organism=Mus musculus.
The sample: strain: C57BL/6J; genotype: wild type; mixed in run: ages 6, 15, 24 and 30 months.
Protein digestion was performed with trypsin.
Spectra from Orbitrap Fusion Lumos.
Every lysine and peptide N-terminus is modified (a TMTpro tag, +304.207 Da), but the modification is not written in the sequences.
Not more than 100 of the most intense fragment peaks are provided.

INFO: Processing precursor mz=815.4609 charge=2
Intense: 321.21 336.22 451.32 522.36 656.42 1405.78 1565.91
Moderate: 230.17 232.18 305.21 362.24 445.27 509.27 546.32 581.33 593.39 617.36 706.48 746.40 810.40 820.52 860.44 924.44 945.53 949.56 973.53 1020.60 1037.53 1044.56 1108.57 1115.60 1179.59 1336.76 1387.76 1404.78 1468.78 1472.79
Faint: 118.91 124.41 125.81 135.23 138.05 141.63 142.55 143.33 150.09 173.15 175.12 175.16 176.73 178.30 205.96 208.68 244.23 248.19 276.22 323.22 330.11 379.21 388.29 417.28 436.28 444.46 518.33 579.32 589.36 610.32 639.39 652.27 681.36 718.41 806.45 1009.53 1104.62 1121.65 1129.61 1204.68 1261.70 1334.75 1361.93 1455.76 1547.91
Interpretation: GM(+15.99)TAENLAAK [99%]
Modifications: oxidation on M2; Protein match: 3-ketoacyl-CoA thiolase, mitochondrial (Acaa2, Q8BWT1); Position in protein: 162-171; Stretches of unproven order: none
Fragment ions:
451.32	y1
522.36	y2
593.39	y3
1044.56	b8-CH4SO
860.44	b6-CH4SO
973.53	b7-CH4SO
1020.60	y7
746.40	b5-CH4SO
305.21	whole tag
1115.60	b9-CH4SO
362.24	b1
820.52	y5
924.44	b6
706.48	y4
949.56	y6
546.32	b3-CH4SO
617.36	b4-CH4SO
810.40	b5
1108.57	b8
509.27	b2
1037.53	b7
445.27	b2-CH4SO
1121.65	y8
681.36	b4
1009.53	a7
1104.62	y8-NH3
1204.68	y9-CH4SO
610.32	b3
806.45	p-H2O^2